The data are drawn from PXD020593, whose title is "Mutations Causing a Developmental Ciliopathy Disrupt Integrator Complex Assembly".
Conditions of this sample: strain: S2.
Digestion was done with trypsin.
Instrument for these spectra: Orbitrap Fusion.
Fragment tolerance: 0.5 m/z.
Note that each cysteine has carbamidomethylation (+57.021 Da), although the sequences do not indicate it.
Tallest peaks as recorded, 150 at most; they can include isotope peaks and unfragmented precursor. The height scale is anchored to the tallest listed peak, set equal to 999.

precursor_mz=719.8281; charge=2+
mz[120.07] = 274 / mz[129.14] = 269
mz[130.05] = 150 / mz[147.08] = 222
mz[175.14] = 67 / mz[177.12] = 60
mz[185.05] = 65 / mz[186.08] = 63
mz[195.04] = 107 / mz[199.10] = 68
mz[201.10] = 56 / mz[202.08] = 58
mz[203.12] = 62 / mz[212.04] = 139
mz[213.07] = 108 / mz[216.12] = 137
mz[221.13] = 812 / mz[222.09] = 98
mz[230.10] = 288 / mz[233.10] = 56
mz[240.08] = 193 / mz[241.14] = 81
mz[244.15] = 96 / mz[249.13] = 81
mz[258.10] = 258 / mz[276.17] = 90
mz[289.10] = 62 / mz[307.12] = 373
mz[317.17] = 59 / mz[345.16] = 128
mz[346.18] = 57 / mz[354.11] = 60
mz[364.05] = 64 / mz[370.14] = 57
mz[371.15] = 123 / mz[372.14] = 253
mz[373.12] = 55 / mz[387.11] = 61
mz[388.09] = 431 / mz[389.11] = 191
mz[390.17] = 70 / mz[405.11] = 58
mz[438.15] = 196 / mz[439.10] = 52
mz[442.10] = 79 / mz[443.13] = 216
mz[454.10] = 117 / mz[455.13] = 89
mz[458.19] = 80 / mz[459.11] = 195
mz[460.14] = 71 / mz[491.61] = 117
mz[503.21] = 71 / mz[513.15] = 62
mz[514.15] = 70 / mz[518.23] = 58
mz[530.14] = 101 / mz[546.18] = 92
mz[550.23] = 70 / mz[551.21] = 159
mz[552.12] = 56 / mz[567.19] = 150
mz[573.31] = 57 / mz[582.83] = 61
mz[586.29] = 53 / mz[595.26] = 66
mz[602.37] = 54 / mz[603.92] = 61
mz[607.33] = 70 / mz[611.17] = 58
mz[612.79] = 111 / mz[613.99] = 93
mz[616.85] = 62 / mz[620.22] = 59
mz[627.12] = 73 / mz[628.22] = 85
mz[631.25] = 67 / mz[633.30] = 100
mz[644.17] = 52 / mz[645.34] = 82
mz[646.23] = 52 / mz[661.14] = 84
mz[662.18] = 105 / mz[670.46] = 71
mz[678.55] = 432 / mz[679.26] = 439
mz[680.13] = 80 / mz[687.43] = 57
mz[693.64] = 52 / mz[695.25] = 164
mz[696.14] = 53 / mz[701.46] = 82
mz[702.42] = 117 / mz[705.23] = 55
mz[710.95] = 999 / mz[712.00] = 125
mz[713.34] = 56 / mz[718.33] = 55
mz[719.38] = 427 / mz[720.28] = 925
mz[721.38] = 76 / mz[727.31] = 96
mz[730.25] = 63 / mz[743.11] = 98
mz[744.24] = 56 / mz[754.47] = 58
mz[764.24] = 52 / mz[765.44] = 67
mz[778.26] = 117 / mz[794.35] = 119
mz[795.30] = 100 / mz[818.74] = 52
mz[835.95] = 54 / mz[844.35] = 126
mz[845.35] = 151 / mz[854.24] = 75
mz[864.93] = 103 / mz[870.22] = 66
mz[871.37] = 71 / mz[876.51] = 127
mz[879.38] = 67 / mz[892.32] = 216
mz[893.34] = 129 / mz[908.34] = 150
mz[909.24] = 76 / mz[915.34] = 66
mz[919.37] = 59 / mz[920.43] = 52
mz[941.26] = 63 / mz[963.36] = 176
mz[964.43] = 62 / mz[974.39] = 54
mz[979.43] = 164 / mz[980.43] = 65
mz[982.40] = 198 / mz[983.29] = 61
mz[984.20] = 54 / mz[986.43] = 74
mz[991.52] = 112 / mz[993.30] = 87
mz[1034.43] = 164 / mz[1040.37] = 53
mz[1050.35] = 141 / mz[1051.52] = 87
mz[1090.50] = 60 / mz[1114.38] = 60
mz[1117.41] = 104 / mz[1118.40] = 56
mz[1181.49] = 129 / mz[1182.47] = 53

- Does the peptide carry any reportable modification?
  Yes, as follows: oxidation on M10.

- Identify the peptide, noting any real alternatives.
  QEMAANVQLM[Oxidation]CK
Chance of being right: 99%

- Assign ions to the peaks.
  {"710.95": "precursor-H2O 2+", "307.12": "y2", "230.10": "a2", "129.14": "y1-H2O", "258.10": "b2", "372.14": "b3-NH3", "147.08": "y1", "443.13": "b4-NH3", "240.08": "b2-H2O", "389.11": "b3", "695.25": "y5", "979.43": "y8", "908.34": "y7", "567.19": "y4", "1050.35": "y9", "1181.49": "y10", "371.15": "b3-H2O", "794.35": "y6", "454.10": "y3", "727.31": "b7-NH3", "1051.52": "y9 isotope", "628.22": "b6-NH3", "645.34": "b6", "442.10": "b4-H2O", "909.24": "y7 isotope", "503.21": "a5", "550.23": "y4-NH3", "514.15": "b5-NH3", "390.17": "b3 isotope", "980.43": "y8 isotope", "289.10": "y2-H2O", "513.15": "b5-H2O", "1114.38": "b10-H2O", "373.12": "b3-NH3 isotope", "696.14": "y5 isotope", "1182.47": "y10 isotope"}